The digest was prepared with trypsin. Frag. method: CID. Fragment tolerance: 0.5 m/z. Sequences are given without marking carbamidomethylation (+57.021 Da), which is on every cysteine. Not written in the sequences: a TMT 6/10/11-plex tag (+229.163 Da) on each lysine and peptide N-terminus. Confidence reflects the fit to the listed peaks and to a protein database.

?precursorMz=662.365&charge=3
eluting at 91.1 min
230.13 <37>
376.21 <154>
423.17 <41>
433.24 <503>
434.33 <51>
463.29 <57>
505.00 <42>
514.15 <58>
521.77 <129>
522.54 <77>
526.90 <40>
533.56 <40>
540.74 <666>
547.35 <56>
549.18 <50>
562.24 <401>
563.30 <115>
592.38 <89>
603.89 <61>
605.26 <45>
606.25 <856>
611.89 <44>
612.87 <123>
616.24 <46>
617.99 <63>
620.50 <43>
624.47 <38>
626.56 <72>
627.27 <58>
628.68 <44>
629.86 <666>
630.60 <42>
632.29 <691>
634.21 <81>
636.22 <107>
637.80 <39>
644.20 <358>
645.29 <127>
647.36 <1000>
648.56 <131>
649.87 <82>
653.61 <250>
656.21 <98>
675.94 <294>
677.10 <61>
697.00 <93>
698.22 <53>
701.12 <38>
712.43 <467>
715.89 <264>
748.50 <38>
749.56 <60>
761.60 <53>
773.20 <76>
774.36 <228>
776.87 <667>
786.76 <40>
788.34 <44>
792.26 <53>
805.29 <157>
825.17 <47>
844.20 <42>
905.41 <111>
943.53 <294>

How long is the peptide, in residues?
Its length is 14 residues.

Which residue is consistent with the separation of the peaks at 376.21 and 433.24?
The peaks are 57.03 apart, matching glycine (G) with residue mass 57.02.

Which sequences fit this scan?
GDLEEAVHMLVEGK, probability 99%

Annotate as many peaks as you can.
376.21 (y1) | 433.24 (y2) | 434.33 (y2 M+1) | 521.77 (y7²⁺) | 540.74 (b8²⁺) | 562.24 (y3) | 563.30 (y3 M+1) | 606.25 (b9²⁺) | 616.24 (a4) | 644.20 (b4) | 645.29 (b4 M+1) | 712.43 (b11²⁺) | 774.36 (y5) | 776.87 (b12²⁺) | 792.26 (y12²⁺) | 805.29 (b13²⁺) | 905.41 (y6) | 943.53 (b7)

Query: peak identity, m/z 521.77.
Peak at m/z 521.77, assigned y7²⁺: the last 7 residues (HMLVEGK), charge 2+.

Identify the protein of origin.
CUE domain-containing protein 2 (Cuedc2, Q9CXX9), residues 170 to 183.

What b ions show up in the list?
b4, b7, b8, b9, b11, b12 and b13.

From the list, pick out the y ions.
y1, y2, y3, y5, y6, y7 and y12.